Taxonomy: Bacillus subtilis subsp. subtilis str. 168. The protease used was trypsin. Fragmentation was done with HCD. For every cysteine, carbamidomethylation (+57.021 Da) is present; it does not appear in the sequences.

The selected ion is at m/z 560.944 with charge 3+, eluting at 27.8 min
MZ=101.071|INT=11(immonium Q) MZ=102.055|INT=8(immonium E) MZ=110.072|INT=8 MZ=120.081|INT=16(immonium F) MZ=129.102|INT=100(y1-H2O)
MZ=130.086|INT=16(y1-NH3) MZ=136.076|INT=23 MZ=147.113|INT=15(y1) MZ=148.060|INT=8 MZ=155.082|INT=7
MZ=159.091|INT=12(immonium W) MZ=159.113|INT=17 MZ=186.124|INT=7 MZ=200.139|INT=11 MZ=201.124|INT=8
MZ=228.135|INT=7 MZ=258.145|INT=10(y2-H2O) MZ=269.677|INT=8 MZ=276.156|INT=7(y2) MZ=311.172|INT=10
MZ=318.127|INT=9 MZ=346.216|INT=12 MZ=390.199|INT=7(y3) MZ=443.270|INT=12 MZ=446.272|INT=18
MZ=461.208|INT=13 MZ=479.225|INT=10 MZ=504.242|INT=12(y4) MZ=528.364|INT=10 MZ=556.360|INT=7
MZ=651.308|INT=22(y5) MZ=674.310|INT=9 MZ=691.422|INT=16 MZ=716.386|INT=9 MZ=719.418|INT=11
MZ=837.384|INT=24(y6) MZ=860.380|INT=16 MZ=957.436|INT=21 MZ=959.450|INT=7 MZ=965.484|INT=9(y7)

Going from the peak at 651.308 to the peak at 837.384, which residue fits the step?
The observed gap, 186.076, agrees with the residue mass of tryptophan (W), 186.079.

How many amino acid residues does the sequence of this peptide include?
Its length is 13 residues.

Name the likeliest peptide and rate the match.
[Acetyl]-M[Oxidation]QNGKVKWFNNEK (prob. 98%)

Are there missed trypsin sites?
2, C-terminal to K5 and K7.

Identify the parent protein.
Cold shock protein CspD (cspD, P51777), residues 1 to 13.

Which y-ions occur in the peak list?
y1, y2, y3, y4, y5, y6 and y7.